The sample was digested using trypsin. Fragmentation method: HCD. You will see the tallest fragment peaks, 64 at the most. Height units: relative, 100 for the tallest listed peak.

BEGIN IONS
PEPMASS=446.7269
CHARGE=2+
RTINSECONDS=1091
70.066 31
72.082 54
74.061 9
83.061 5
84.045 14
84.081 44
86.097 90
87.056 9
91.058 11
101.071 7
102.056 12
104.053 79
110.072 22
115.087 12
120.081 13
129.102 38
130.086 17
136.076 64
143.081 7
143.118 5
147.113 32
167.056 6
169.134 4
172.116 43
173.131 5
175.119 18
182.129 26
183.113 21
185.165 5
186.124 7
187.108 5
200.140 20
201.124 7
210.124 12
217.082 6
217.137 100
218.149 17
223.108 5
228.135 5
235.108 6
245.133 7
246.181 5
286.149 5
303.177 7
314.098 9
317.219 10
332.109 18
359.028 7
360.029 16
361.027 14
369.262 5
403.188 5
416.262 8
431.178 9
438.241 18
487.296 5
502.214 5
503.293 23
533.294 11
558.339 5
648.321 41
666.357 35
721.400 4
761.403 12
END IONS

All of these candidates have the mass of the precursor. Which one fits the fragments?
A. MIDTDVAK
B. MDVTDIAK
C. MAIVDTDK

Final answer: A, MIDTDVAK. Matched b and y ions stand at 7 for A, 3 for B and 2 for C.

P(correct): 99%
Assignments:
y1+ 147.113
y2+ 218.149
y3+ 317.219
y5+ 533.294
y6+ 648.321
y7+ 761.403
b2+ 245.133
y1-H2O+ 129.102
y1-NH3+ 130.086
y2-H2O+ 200.140
y2-NH3+ 201.124
a2+ 217.137
internal-DT 217.082
internal-DTD-H2O 314.098
internal-DTD 332.109
internal-DTDV 431.178
imm(V) 72.082
imm(T) 74.061
imm(K-NH3) 84.081
imm(L/I) 86.097
imm(M) 104.053